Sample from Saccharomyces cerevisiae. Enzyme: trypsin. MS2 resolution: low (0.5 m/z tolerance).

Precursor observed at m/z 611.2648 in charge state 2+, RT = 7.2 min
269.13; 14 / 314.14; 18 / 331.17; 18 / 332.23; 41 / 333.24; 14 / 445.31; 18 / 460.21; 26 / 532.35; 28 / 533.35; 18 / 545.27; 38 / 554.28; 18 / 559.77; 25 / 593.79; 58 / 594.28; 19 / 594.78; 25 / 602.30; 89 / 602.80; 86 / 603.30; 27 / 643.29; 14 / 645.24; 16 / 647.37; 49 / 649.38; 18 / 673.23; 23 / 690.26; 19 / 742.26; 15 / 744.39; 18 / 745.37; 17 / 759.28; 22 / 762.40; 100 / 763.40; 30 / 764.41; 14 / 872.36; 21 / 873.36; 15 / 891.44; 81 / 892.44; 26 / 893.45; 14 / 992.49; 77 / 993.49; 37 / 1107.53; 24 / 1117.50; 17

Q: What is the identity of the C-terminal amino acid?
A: Alanine, symbol A.

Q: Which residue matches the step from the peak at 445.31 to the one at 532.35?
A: A residue mass of 87.03, that of serine (S), matches the observed gap of 87.04.

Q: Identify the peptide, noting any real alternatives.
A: NDTEDDSINKA
P(correct): 0.99

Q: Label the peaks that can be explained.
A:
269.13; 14 ? / 314.14; 18 b(3)-NH3+ / 331.17; 18 b(3)+ / 332.23; 41 y(3)+ / 333.24; 14 ? / 445.31; 18 y(4)+ / 460.21; 26 b(4)+ / 532.35; 28 y(5)+ / 533.35; 18 ? / 545.27; 38 ? / 554.28; 18 y(10)++ / 559.77; 25 ? / 593.79; 58 ? / 594.28; 19 ? / 594.78; 25 ? / 602.30; 89 precursor-H2O++ / 602.80; 86 ? / 603.30; 27 ? / 643.29; 14 ? / 645.24; 16 ? / 647.37; 49 y(6)+ / 649.38; 18 ? / 673.23; 23 b(6)-NH3+ / 690.26; 19 b(6)+ / 742.26; 15 ? / 744.39; 18 y(7)-H2O+ / 745.37; 17 ? / 759.28; 22 b(7)-H2O+ / 762.40; 100 y(7)+ / 763.40; 30 y(7)+ isotope / 764.41; 14 ? / 872.36; 21 b(8)-H2O+ / 873.36; 15 ? / 891.44; 81 y(8)+ / 892.44; 26 y(8)+ isotope / 893.45; 14 ? / 992.49; 77 y(9)+ / 993.49; 37 y(9)+ isotope / 1107.53; 24 y(10)+ / 1117.50; 17 ?

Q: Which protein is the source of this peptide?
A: ARS-binding factor 1 (ABF1, P14164), residues 187 to 197.

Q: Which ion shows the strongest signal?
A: The signal at m/z 762.40 corresponds to y(7)+, namely the last 7 residues (DDSINKA), charge 1+.

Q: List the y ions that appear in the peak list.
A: y3, y4, y5, y6, y7, y8, y9 and y10.